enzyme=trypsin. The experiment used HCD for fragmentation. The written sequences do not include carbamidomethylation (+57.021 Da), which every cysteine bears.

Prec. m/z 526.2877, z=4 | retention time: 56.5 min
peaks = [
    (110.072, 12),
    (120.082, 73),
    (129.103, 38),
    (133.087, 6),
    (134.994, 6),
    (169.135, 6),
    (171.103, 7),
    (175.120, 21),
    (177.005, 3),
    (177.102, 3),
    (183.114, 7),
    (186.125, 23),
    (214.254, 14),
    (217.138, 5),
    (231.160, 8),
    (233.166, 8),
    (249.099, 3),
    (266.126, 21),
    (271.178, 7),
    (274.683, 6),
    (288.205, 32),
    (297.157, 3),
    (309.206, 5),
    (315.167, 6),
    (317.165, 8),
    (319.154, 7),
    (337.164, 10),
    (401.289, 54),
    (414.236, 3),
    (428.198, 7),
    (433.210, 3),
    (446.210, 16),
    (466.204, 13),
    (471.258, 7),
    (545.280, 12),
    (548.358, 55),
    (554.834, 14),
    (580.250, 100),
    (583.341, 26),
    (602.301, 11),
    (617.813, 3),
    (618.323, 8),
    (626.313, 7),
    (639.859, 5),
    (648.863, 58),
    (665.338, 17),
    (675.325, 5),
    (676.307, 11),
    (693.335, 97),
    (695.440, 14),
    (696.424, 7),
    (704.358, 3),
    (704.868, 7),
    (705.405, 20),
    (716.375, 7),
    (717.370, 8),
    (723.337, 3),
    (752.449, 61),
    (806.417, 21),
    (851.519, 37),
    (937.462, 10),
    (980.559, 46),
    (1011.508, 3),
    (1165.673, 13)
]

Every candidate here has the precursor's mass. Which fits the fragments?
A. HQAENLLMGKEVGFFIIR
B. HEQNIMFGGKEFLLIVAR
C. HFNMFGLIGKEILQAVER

The peptide is HQAENLLMGKEVGFFIIR (A).

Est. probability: 0.99
Annotation: 580.250: b(5); 693.335: b(6); 120.082: Imm-F; 752.449: y(6); 648.863: y(11)++; 548.358: y(4); 401.289: y(3); 980.559: y(8); 851.519: y(7); 288.205: y(2); 583.341: y(10)++; 186.125: internal GK; 806.417: b(7); 266.126: b(2); 175.120: y(1); 705.405: y(12)++; 665.338: a(6); 446.210: internal MGKE; 554.834: y(9)++; 466.204: b(4); 1165.673: y(10); 110.072: Imm-H; 676.307: b(6)-NH3; 937.462: b(8); 337.164: b(3); 317.165: internal MGK; 626.313: b(11)++; 271.178: y(2)-NH3; 319.154: b(3)-H2O; 274.683: y(4)++; 315.167: internal GKE; 639.859: y(11)-H2O++; 675.325: b(6)-H2O; 249.099: b(2)-NH3; 704.358: b(13)++; 297.157: internal GKE-H2O; 414.236: internal GKEV; 433.210: internal EVGF